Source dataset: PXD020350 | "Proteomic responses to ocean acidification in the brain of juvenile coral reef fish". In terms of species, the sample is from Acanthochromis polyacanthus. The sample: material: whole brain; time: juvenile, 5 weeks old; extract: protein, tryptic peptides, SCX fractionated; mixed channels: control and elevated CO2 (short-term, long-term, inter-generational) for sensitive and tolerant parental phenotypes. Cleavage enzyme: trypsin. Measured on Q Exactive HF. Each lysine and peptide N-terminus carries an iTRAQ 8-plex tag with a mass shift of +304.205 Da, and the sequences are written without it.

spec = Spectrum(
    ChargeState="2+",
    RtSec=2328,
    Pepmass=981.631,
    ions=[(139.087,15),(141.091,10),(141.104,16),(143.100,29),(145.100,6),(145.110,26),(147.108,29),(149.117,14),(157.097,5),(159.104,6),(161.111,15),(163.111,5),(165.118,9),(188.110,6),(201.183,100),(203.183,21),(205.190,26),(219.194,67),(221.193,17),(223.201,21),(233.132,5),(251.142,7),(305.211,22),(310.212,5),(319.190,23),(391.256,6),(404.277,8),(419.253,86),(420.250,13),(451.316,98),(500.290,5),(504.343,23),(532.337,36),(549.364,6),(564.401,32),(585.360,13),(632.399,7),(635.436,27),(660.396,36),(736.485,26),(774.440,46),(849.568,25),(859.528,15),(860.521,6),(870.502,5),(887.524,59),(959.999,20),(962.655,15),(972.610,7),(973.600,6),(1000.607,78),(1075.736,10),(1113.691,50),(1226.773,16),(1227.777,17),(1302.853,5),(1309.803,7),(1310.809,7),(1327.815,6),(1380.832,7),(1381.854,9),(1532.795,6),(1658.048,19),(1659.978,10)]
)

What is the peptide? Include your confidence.
#1 NLQNLLILTAIK: confident

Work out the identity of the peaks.
  305.21 intact tag
  391.26 a1
  419.25 b1
  451.32 y1
  504.34 a2
  532.34 b2
  564.40 y2
  632.40 a3
  635.44 y3
  660.40 b3
  736.49 y4
  774.44 b4
  849.57 y5
  859.53 a5
  870.50 b5-NH3
  887.52 b5
  962.66 y6
  972.61 a6
  1000.61 b6
  1075.74 y7
  1113.69 b7
  1226.77 b8
  1227.78 b8 iso1
  1302.85 y9
  1309.80 b9-H2O
  1310.81 b9-H2O iso1
  1327.82 b9

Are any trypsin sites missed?
Count: 0.

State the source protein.
Clathrin heavy chain (A0A3Q1ERI7), residues 1024 to 1035 (other genes whose proteins hold it: 9).

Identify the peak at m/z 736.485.
At m/z 736.485 the ion is y4, which denotes the last 4 residues (TAIK), charge 1+.

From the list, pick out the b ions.
b1, b2, b3, b4, b5, b6, b7, b8 and b9.